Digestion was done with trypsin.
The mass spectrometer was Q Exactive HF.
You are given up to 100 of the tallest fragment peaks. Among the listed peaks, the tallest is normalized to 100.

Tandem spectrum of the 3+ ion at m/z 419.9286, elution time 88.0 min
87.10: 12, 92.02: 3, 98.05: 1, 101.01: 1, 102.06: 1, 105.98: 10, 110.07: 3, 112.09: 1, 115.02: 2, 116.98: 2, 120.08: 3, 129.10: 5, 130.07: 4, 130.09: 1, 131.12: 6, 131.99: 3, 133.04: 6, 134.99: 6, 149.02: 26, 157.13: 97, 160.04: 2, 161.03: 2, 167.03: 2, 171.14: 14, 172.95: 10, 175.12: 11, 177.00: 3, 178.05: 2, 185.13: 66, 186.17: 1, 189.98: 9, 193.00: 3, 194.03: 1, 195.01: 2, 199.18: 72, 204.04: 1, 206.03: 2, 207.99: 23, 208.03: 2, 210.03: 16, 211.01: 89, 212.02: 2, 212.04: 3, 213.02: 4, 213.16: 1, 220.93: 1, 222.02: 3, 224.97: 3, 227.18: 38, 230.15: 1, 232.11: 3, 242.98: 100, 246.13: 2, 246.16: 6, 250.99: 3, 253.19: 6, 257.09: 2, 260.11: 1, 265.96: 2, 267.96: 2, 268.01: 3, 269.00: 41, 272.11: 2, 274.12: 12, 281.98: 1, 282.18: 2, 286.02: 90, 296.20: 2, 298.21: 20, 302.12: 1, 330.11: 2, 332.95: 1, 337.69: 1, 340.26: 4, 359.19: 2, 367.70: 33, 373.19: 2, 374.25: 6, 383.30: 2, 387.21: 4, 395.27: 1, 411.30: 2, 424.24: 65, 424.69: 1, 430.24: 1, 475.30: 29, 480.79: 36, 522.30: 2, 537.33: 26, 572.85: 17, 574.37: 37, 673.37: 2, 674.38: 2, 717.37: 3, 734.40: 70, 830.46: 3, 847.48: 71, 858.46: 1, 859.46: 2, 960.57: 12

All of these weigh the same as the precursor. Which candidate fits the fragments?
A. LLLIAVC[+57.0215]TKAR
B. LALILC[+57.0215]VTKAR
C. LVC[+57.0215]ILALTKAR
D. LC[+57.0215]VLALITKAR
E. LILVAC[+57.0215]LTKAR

It's B: LALILC[+57.0215]VTKAR. A count of matched b and y ions gives 9 for A, 16 for B, 7 for C, 7 for D and 7 for E.

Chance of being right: 0.99
Explained peaks: 175.12 y1+, 246.16 y2+, 374.25 y3+, 475.30 y4+, 574.37 y5+, 734.40 y6+, 367.70 y6++, 847.48 y7+, 424.24 y7++, 960.57 y8+, 480.79 y8++, 537.33 y9++, 572.85 y10++, 185.13 b2+, 298.21 b3+, 411.30 b4+, 717.37 y6-NH3+, 359.19 y6-NH3++, 830.46 y7-NH3+, 157.13 a2+, 383.30 a4+, 199.18 internal LI-CO, 227.18 internal LI, 230.15 internal TK, 232.11 internal C[+57.0215]V-CO, 246.13 internal LC[+57.0215]-CO, 260.11 internal C[+57.0215]V, 274.12 internal LC[+57.0215], 340.26 internal LIL, 373.19 internal LC[+57.0215]V, 387.21 internal ILC[+57.0215], 112.09 imm(R-NH3), 133.04 imm(C(cam))